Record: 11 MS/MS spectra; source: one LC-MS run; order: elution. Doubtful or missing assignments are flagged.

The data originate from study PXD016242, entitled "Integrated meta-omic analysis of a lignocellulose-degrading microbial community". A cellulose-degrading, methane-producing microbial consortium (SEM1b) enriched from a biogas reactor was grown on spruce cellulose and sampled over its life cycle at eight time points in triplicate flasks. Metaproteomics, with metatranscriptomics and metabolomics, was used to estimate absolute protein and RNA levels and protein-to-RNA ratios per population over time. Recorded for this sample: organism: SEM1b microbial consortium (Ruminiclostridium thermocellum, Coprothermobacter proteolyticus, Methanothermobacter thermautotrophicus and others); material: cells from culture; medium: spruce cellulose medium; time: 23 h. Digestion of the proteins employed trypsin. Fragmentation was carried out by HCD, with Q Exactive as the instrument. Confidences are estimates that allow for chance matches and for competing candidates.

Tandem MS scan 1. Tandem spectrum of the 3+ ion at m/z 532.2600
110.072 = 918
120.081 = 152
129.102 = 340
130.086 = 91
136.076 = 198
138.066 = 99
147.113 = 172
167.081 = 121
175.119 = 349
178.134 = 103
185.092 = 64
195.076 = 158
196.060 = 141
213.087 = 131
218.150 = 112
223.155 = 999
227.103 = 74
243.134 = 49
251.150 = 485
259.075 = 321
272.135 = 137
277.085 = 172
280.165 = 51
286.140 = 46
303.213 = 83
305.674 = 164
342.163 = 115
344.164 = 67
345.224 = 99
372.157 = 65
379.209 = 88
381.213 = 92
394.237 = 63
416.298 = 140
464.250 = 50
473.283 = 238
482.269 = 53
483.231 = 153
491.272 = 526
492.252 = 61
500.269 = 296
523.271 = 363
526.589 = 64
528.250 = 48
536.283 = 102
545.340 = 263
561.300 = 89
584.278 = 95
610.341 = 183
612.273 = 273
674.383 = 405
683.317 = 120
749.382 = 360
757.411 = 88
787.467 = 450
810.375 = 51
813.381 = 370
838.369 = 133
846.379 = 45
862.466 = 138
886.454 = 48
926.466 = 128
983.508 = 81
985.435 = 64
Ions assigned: 175.119 = y1, 345.224 = y3, 473.283 = y4, 610.341 = y5, 305.674 = y5++, 757.411 = y6, 379.209 = y6++, 886.454 = y7, 983.508 = y8, 492.252 = y8++, 272.135 = b2, 483.231 = b4, 612.273 = b5, 838.369 = b7, 985.435 = b8, 584.278 = a5, 810.375 = a7, 526.589 = prec-NH3+++, 110.072 = immonium H, 120.081 = immonium F
Peptide call: RN(deam)PNEPEFHQAVR [probable]
Precursor error: -4.2 ppm; Cleavages seen: 9 of 12; Protein match: Glutamate dehydrogenase (Cthe_0374, A3DCD3)

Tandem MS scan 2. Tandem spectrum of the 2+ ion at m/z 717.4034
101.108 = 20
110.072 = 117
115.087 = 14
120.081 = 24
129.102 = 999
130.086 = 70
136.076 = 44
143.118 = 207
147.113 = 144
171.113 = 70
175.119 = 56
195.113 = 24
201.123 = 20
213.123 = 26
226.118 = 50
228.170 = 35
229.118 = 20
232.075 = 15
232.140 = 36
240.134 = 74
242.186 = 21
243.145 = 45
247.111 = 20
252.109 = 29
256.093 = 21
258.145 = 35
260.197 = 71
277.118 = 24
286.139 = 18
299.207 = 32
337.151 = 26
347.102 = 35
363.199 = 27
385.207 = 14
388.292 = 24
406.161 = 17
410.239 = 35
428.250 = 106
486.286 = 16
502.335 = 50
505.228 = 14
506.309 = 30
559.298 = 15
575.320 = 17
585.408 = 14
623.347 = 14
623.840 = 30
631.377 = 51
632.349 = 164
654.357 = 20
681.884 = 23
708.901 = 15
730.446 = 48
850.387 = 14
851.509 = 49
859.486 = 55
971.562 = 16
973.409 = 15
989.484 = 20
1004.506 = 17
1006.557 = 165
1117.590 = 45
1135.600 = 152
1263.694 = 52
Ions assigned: 147.113 = y1, 388.292 = y3, 502.335 = y4, 631.377 = y5, 730.446 = y6, 859.486 = y7, 1006.557 = y8, 1135.600 = y9, 1263.694 = y10, 632.349 = y10++, 681.884 = y11++, 171.113 = b2, 299.207 = b3, 428.250 = b4, 575.320 = b5, 129.102 = y1-H2O, 130.086 = y1-NH3, 228.170 = y2-H2O, 1117.590 = y9-H2O, 559.298 = y9-H2O++, 623.347 = y10-H2O++, 623.840 = y10-NH3++, 410.239 = b4-H2O, 143.118 = a2, 201.123 = int. EV-CO, 229.118 = int. EV, 240.134 = int. KE-H2O, 242.186 = int. K(me)V, 258.145 = int. KE, 277.118 = int. EF, 406.161 = int. EFE, 505.228 = int. EFEV, 101.108 = immonium K, 120.081 = immonium F
Peptide call: AVKEFEVENK(me)VK [uncertain]

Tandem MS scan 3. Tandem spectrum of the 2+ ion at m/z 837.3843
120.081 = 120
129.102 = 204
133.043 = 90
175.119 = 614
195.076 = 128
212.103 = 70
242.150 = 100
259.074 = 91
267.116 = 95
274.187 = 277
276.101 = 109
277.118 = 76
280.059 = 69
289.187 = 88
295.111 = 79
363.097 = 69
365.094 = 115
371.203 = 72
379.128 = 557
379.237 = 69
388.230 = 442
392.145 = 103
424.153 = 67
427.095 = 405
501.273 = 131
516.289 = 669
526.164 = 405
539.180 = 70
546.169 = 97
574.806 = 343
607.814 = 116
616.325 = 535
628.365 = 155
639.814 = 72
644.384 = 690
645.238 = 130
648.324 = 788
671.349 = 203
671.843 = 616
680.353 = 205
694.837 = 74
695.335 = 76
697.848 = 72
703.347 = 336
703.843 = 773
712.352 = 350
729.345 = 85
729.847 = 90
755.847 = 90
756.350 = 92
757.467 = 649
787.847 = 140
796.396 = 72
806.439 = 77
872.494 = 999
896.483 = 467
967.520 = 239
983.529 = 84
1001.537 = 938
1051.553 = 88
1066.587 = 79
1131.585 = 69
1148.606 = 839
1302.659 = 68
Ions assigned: 175.119 = y1, 274.187 = y2, 388.230 = y3, 516.289 = y4, 644.384 = y5, 757.467 = y6, 379.237 = y6++, 872.494 = y7, 1001.537 = y8, 501.273 = y8++, 1148.606 = y9, 574.806 = y9++, 648.324 = y10++, 712.352 = y11++, 787.847 = y12++, 379.128 = b3, 526.164 = b4, 371.203 = y3-NH3, 983.529 = y8-H2O, 1131.585 = y9-NH3, 616.325 = y10-CH4SO++, 639.814 = y10-NH3++, 680.353 = y11-CH4SO++, 703.347 = y11-H2O++, 703.843 = y11-NH3++, 755.847 = y12-CH4SO++, 267.116 = int. M(ox)F-CO, 276.101 = int. QM(ox), 277.118 = int. FE, 280.059 = int. C(triox)Q, 295.111 = int. M(ox)F, 392.145 = int. FED, 424.153 = int. M(ox)FE, 427.095 = int. C(triox)QM(ox), 539.180 = int. M(ox)FED, 120.081 = immonium F, 756.350 = y12-CH4SO++ isotope
Peptide call: VC(triox)QM(ox)FEDLKQNVR [probable]
Precursor error: -0.5 ppm; Cleavages seen: 12 of 12; Protein match: Citrate synthase (Cthe_3027, A3DJU4)

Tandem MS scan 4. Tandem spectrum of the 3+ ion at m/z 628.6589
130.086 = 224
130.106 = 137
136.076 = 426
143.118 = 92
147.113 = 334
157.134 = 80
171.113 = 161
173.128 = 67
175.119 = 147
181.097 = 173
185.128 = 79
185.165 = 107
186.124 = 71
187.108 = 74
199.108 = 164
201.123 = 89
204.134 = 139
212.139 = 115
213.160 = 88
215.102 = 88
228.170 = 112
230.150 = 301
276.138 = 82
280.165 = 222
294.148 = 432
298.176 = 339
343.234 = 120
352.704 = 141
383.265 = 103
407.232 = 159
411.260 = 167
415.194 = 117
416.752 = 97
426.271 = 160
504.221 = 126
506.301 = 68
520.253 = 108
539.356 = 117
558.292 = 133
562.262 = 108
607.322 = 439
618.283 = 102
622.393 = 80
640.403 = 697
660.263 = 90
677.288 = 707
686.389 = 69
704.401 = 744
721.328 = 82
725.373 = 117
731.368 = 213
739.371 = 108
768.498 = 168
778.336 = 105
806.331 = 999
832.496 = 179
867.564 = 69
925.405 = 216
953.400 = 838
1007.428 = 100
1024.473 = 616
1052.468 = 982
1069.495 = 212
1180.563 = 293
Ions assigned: 147.113 = y1, 294.148 = y2, 407.232 = y3, 506.301 = y4, 704.401 = y6, 352.704 = y6++, 832.496 = y7, 416.752 = y7++, 415.194 = b3, 562.262 = b4, 677.288 = b5, 806.331 = b6, 953.400 = b7, 1052.468 = b8, 1180.563 = b9, 739.371 = b12++, 130.086 = y1-NH3, 230.150 = y2-CH4SO, 276.138 = y2-H2O, 343.234 = y3-CH4SO, 640.403 = y6-CH4SO, 686.389 = y6-H2O, 768.498 = y7-CH4SO, 867.564 = y8-CH4SO, 660.263 = b5-NH3, 778.336 = a6, 925.405 = a7, 1024.473 = a8, 607.322 = prec-CH4SO+++, 171.113 = int. PT-CO, 173.128 = int. TV-CO, 181.097 = int. PT-H2O, 185.165 = int. VI-CO, 199.108 = int. PT, 201.123 = int. TV, 213.160 = int. VI, 228.170 = int. VK, 280.165 = int. PTV-H2O, 298.176 = int. PTV, 411.260 = int. PTVI, 426.271 = int. VKPT, 558.292 = int. PTVIM(ox)
Peptide call: RQ(deam)EFDEFVKPTVIM(ox)K [probable]
Precursor error: +2.6 ppm; Cleavages seen: 11 of 14; Protein match: 2,3-bisphosphoglycerate-independent phosphoglycerate mutase (gpmI, A3DBQ2)

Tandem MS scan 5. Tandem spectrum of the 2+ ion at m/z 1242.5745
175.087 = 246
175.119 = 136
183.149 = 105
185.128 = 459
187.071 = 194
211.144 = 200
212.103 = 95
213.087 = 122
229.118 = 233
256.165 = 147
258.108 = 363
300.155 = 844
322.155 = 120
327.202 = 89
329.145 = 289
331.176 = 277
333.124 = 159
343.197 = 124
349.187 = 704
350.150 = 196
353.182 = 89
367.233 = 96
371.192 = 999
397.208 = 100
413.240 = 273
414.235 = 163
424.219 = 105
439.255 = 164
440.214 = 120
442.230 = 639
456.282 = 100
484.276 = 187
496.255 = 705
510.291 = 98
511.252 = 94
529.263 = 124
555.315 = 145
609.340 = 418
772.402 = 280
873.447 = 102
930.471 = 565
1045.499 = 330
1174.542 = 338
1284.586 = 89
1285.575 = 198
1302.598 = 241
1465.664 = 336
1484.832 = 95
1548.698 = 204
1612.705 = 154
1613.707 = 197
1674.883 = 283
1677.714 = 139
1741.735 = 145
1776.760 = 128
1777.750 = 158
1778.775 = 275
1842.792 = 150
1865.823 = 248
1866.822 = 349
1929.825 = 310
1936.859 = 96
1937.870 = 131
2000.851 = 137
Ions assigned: 349.187 = y2, 496.255 = y3, 609.340 = y4, 772.402 = y5, 873.447 = y6, 930.471 = y7, 1045.499 = y8, 1174.542 = y9, 1302.598 = y10, 1465.664 = y11, 1612.705 = y12, 1741.735 = y13, 1842.792 = y14, 1929.825 = y15, 2000.851 = y16, 185.128 = b2, 413.240 = b4, 484.276 = b5, 555.315 = b6, 331.176 = y2-H2O, 1284.586 = y10-H2O, 1285.575 = y10-NH3, 1548.698 = y12-CH4SO, 1865.823 = y15-CH4SO, 1936.859 = y16-CH4SO, 456.282 = a5, 187.071 = int. DA, 229.118 = int. ID, 258.108 = int. QE, 300.155 = int. AID, 322.155 = int. FW(ox)-CO, 350.150 = int. FW(ox), 371.192 = int. AIDA, 1613.707 = y12 isotope, 1866.822 = y15-CH4SO isotope, 1937.870 = y16-CH4SO isotope
Peptide call: LAIDAASTEM(ox)YQEDGTYLFW(ox)K [favoured]

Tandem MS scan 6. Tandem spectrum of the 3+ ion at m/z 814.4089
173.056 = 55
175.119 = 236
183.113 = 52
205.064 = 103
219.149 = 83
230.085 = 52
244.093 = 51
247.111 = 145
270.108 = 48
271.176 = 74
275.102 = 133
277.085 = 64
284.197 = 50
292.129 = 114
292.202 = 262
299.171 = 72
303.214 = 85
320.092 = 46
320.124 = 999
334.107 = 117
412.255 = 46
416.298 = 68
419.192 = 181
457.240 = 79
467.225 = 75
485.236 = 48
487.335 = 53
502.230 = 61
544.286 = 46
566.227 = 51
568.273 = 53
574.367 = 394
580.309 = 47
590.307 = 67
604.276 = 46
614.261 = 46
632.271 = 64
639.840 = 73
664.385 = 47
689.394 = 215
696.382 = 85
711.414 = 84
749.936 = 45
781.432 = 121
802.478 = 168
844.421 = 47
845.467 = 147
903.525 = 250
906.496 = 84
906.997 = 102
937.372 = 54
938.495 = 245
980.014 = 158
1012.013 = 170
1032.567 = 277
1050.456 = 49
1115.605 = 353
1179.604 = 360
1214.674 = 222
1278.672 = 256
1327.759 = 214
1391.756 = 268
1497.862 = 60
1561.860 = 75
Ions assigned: 175.119 = y1, 303.214 = y2, 416.298 = y3, 487.335 = y4, 574.367 = y5, 689.394 = y6, 802.478 = y7, 903.525 = y8, 1032.567 = y9, 1179.604 = y10, 590.307 = y10++, 173.056 = b2, 320.124 = b3, 419.192 = b4, 1115.605 = y10-CH4SO, 292.129 = a3, 244.093 = int. GEG, 277.085 = int. M(ox)E, 284.197 = int. GII, 299.171 = int. GAGI
Peptide call: DGFVMGEGAGIIIM(ox)ETLDSALKR selected as M+2 [favoured] / DGFVM(ox)GEGAGIIIMETLDSALKR selected as M+2 [outside chance]
Too few site-determining ions to place the modification firmly.
Protein match: 3-oxoacyl-[acyl-carrier-protein] synthase 2 (fabF, F4LTK8)

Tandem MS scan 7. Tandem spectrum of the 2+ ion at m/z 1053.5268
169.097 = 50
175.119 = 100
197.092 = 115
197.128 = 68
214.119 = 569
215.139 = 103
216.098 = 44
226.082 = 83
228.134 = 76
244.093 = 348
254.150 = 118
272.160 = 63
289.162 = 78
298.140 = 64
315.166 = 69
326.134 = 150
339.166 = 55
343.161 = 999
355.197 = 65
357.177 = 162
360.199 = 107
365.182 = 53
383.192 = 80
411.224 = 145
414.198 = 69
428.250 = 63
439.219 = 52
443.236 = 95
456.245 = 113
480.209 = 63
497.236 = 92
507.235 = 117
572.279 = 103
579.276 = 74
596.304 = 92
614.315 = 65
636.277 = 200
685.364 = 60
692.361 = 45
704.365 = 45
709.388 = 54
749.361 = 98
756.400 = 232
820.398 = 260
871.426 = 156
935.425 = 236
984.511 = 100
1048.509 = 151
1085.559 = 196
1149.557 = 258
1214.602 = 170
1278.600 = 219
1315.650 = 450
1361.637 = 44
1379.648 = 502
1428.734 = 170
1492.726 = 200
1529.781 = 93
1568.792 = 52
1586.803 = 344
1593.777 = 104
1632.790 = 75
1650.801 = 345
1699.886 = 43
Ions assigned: 175.119 = y1, 289.162 = y2, 360.199 = y3, 507.235 = y4, 636.277 = y5, 749.361 = y6, 820.398 = y7, 935.425 = y8, 1048.509 = y9, 1149.557 = y10, 1278.600 = y11, 1379.648 = y12, 1492.726 = y13, 1593.777 = y14, 1650.801 = y15, 214.119 = b2, 343.161 = b3, 456.245 = b4, 614.315 = b6, 443.236 = y4-CH4SO, 572.279 = y5-CH4SO, 685.364 = y6-CH4SO, 756.400 = y7-CH4SO, 871.426 = y8-CH4SO, 984.511 = y9-CH4SO, 1085.559 = y10-CH4SO, 1214.602 = y11-CH4SO, 1315.650 = y12-CH4SO, 1361.637 = y12-H2O, 1428.734 = y13-CH4SO, 1529.781 = y14-CH4SO, 1586.803 = y15-CH4SO, 1632.790 = y15-H2O, 1699.886 = y16-CH4SO, 197.092 = b2-NH3, 326.134 = b3-NH3, 439.219 = b4-NH3, 596.304 = b6-H2O, 709.388 = b7-H2O, 315.166 = a3, 428.250 = a4, 197.128 = int. TL-H2O, 215.139 = int. TL, 216.098 = int. NQ(deam)-CO, 244.093 = int. NQ(deam), 254.150 = int. IGT-H2O, 272.160 = int. IGT, 357.177 = int. NQ(deam)I, 414.198 = int. NQ(deam)IG
Peptide call: VNQ(deam)IGTLTETLDAIEM(ox)ANR [probable]
Precursor error: +3.8 ppm; Cleavages seen: 17 of 18; Protein match: Enolase (eno, A3DBQ5)

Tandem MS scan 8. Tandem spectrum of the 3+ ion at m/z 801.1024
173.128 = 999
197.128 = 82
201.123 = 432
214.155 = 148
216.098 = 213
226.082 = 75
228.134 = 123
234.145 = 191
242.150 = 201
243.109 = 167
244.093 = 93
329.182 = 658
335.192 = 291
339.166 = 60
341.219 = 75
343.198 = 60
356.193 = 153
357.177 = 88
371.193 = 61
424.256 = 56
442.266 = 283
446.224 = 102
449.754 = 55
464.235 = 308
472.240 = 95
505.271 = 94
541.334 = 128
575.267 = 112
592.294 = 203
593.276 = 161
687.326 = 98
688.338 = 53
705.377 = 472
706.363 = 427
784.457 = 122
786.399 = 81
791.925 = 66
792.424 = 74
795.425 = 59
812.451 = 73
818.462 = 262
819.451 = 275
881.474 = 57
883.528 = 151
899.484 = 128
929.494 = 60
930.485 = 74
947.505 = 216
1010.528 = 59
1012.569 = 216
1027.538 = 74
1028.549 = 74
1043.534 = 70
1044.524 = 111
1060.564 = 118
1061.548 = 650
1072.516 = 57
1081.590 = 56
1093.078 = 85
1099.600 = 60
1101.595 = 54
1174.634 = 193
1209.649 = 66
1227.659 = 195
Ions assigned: 234.145 = y2, 335.192 = y3, 464.235 = y4, 593.276 = y5, 706.363 = y6, 819.451 = y7, 947.505 = y8, 1061.548 = y9, 1174.634 = y10, 201.123 = b2, 329.182 = b3, 442.266 = b4, 541.334 = b5, 784.457 = b7, 883.528 = b8, 1012.569 = b9, 1099.600 = b10, 1227.659 = b11, 791.925 = b14++, 446.224 = y4-H2O, 575.267 = y5-H2O, 929.494 = y8-H2O, 930.485 = y8-NH3, 1043.534 = y9-H2O, 1044.524 = y9-NH3, 1028.549 = y18-NH3++, 424.256 = b4-H2O, 1081.590 = b10-H2O, 1209.649 = b11-H2O, 173.128 = a2, 795.425 = prec-NH3+++, 214.155 = int. QI-CO, 216.098 = int. SQ, 228.134 = int. VQ, 242.150 = int. QI, 243.109 = int. NQ, 341.219 = int. VQI, 343.198 = int. VKD, 356.193 = int. QIN, 472.240 = int. KDVE, 792.424 = b14++ isotope
Peptide call: TVQIVKDVESQINQILQ(deam)ETSK [favoured] / TVQIVKDVESQINQ(deam)ILQETSK [outside chance]
Too few site-determining ions to place the modification firmly.
Protein match: Extracellular solute-binding protein family 1 (Cthe_1020, A3DE73)

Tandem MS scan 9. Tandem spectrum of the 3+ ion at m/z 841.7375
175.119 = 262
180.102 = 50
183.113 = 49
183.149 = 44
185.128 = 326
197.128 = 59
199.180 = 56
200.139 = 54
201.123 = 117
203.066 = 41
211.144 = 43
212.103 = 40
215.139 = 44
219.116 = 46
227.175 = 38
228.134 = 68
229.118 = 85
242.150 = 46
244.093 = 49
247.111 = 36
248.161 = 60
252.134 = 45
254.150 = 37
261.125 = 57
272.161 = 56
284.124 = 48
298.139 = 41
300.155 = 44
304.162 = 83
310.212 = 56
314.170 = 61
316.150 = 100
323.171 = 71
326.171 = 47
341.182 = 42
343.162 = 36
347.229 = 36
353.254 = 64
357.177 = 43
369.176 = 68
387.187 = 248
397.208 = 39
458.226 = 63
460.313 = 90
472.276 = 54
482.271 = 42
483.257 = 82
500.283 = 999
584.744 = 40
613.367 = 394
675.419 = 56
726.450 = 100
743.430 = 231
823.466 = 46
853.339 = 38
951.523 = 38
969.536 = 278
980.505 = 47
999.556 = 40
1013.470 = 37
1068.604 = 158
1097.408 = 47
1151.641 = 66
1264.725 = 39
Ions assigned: 175.119 = y1, 304.162 = y2, 500.283 = y4, 613.367 = y5, 726.450 = y6, 969.536 = y8, 1068.604 = y9, 185.128 = b2, 272.161 = b3, 387.187 = b4, 482.271 = y4-H2O, 483.257 = y4-NH3, 823.466 = y7-NH3, 951.523 = y8-H2O, 1151.641 = y10-CH4SO, 1264.725 = y11-CH4SO, 254.150 = b3-H2O, 369.176 = b4-H2O, 183.113 = int. IS-H2O, 183.149 = int. IP-CO, 197.128 = int. PV, 199.180 = int. II-CO, 200.139 = int. NI-CO, 201.123 = int. IS, 203.066 = int. SD, 211.144 = int. IP, 219.116 = int. M(ox)V-CO, 227.175 = int. II, 228.134 = int. NI, 229.118 = int. DI, 244.093 = int. EN, 247.111 = int. M(ox)V, 261.125 = int. LM(ox), 298.139 = int. ISD-H2O, 300.155 = int. DIA, 310.212 = int. IPV, 316.150 = int. ISD, 326.171 = int. PVE, 343.162 = int. VEN, 357.177 = int. ENI
Peptide call: AISDIAEVEDVLM(ox)VENIIPVER plus an iron(III) ion in place of three protons (+52.911 Da), site not determined [uncertain]

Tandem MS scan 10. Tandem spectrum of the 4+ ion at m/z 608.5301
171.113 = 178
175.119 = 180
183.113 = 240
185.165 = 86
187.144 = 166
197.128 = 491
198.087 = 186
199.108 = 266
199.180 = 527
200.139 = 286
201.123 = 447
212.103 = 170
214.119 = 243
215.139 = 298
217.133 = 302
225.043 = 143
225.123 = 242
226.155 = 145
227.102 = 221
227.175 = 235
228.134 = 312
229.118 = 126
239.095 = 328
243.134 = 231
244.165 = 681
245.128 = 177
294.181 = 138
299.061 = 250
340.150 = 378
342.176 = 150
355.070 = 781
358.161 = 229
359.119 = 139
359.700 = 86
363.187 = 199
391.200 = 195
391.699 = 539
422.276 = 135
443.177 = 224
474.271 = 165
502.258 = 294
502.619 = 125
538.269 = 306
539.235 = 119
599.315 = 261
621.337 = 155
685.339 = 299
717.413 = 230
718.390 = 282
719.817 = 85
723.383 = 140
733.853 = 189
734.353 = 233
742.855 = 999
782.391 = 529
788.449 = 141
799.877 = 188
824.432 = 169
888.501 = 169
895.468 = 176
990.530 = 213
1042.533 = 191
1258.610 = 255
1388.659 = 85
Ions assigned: 294.181 = y2, 422.276 = y3, 723.383 = y5, 824.432 = y6, 895.468 = y7, 1042.533 = y8, 1258.610 = y10, 742.855 = y12++, 733.853 = y12-H2O++, 734.353 = y12-H2O++ isotope
Peptide call: DAC(cam)EKAGVN(deam)PETDFATWDKFK selected as M+1 [uncertain] / DAC(cam)EKAGVNPETDFATWDKFK selected as M+2 [outside chance]
The 1 Da shift has two readings: isotope or deamidation.
Protein match: Extracellular solute-binding protein family 1 (Cthe_1020, A3DE73)

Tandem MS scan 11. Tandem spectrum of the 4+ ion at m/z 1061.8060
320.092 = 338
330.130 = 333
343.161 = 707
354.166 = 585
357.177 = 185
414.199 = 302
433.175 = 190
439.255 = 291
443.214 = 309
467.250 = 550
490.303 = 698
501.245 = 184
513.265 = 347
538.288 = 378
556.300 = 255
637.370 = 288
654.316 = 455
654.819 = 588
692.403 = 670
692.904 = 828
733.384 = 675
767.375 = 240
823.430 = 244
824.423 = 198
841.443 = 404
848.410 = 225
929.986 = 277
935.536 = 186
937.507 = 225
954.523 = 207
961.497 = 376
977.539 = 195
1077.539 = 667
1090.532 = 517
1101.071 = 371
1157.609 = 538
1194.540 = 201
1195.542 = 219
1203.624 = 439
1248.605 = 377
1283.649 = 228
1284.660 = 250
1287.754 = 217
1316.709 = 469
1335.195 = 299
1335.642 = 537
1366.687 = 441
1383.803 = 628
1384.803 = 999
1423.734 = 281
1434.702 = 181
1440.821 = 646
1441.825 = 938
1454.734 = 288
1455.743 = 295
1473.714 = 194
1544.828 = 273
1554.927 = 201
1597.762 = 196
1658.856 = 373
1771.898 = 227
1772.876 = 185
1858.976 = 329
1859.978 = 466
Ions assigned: 733.384 = y7, 848.410 = y8, 961.497 = y9, 1090.532 = y10, 1203.624 = y11, 1316.709 = y12, 1157.609 = y21-H2O++, 1454.734 = b27-H2O++
Peptide call: AVDNVNNIIAEEIIGMDVFDQVGIDKLLIELDGTENKGK selected as M+2 [outside chance] / AVDN(deam)VNNIIAEEIIGMDVFDQVGIDKLLIELDGTENKGK selected as M+1 [outside chance] / AVDNVN(deam)NIIAEEIIGMDVFDQVGIDKLLIELDGTENKGK selected as M+1 [outside chance] / AVDNVNN(deam)IIAEEIIGMDVFDQVGIDKLLIELDGTENKGK selected as M+1 [outside chance]
The 1 Da shift has two readings: isotope or deamidation.